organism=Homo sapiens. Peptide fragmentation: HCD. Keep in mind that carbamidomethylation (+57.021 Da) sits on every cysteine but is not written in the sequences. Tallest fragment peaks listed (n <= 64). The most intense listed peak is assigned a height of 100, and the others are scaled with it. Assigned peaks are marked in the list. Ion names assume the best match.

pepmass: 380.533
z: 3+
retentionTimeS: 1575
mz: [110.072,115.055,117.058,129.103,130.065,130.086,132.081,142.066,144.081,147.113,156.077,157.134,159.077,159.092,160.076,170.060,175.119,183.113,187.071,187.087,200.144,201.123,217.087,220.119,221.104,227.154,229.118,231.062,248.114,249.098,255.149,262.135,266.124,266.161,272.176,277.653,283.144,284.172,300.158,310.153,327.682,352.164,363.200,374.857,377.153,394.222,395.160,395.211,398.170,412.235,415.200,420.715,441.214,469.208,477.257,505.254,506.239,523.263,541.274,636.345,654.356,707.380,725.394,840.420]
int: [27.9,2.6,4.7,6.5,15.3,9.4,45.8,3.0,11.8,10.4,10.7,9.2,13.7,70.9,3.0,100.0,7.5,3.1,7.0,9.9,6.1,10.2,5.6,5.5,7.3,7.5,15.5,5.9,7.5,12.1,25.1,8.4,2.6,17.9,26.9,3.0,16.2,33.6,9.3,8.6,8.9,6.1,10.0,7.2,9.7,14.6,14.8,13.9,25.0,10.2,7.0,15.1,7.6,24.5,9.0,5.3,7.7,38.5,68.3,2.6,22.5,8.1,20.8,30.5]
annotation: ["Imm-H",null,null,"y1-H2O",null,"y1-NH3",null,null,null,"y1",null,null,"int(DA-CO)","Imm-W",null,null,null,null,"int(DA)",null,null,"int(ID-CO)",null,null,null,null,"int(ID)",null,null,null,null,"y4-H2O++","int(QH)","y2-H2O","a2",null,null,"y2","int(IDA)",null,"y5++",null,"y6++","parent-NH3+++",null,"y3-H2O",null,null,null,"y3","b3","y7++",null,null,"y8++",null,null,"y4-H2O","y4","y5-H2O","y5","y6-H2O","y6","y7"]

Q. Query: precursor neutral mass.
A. Taking the proton mass 1.00728 off the m/z and then multiplying by 3 gives 1138.577 Da.

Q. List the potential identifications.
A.
1) WIDAIEQHK [0.99]